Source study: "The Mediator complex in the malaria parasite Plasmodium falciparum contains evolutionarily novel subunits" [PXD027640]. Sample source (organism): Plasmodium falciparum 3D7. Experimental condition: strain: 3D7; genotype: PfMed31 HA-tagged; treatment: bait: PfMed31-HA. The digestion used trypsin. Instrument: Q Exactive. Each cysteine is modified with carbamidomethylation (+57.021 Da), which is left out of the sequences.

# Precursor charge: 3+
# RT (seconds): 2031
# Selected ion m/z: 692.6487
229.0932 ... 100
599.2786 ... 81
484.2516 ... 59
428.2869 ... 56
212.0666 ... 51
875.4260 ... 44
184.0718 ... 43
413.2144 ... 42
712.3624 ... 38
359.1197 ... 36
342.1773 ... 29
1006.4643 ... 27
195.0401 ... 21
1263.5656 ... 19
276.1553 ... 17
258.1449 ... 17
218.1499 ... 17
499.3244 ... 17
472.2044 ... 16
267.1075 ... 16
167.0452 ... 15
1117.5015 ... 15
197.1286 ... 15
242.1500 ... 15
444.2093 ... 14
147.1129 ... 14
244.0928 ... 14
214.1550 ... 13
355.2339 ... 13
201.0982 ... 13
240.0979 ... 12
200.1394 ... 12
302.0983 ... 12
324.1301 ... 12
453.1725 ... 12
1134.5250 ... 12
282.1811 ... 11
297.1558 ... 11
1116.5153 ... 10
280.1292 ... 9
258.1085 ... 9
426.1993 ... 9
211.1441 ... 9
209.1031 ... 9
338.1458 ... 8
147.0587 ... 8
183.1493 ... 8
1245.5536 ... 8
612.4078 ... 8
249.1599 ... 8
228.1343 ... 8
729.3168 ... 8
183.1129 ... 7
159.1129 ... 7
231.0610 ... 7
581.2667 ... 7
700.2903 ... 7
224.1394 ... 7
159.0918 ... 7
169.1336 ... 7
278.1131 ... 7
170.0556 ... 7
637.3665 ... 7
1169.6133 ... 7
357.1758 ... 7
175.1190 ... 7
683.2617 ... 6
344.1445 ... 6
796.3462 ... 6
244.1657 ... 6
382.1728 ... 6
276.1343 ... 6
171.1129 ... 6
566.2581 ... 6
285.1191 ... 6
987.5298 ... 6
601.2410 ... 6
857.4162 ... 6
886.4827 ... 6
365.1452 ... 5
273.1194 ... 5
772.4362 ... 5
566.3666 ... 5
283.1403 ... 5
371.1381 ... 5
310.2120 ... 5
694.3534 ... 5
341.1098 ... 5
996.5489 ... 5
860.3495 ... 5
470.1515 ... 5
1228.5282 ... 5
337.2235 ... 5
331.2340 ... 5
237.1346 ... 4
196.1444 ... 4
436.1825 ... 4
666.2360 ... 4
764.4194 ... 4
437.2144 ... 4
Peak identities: 147.1129 (y1); 276.1553 (y2); 413.2144 (y3); 484.2516 (y4); 599.2786 (y5); 712.3624 (y6); 875.4260 (y7); 1006.4643 (y8); 1134.5250 (y9); 1263.5656 (y10); 229.0932 (b2); 342.1773 (b3); 700.2903 (b7); 258.1449 (y2-H2O); 581.2667 (y5-H2O); 694.3534 (y6-H2O); 857.4162 (y7-H2O); 1116.5153 (y9-H2O); 1117.5015 (y9-NH3); 1245.5536 (y10-H2O); 212.0666 (b2-NH3); 382.1728 (b4-NH3); 683.2617 (b7-NH3); 796.3462 (b8-NH3); 201.0982 (a2); 171.1129 (int. IG); 200.1394 (int. NI-CO); 209.1031 (int. AH); 228.1343 (int. NI); 231.0610 (int. DD); 240.0979 (int. EQ-H2O); 242.1500 (int. IGA); 244.0928 (int. GAD); 258.1085 (int. EQ); 267.1075 (int. HE); 302.0983 (int. ADD); 324.1301 (int. N(deam)AH); 338.1458 (int. AHE); 344.1445 (int. DDI); 357.1758 (int. IGAD); 359.1197 (int. GADD); 437.2144 (int. LN(deam)AH); 453.1725 (int. N(deam)AHE)
Likeliest peptide: NNIGADDIEQMYLN(deam)AHEK
Conf.: very strong, 99%
Modified residues: deamidation on N14 | Monoisotopic mass: 2074.9266 Da | Precursor error: -1.1 ppm | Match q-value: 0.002 | Protein match: 60S ribosomal protein L5, putative (PF3D7_1424100, Q8ILL3) | Protein positions: 228-245 | Protein's organism: Plasmodium falciparum | Order not fixed by the main ion series: G4-D7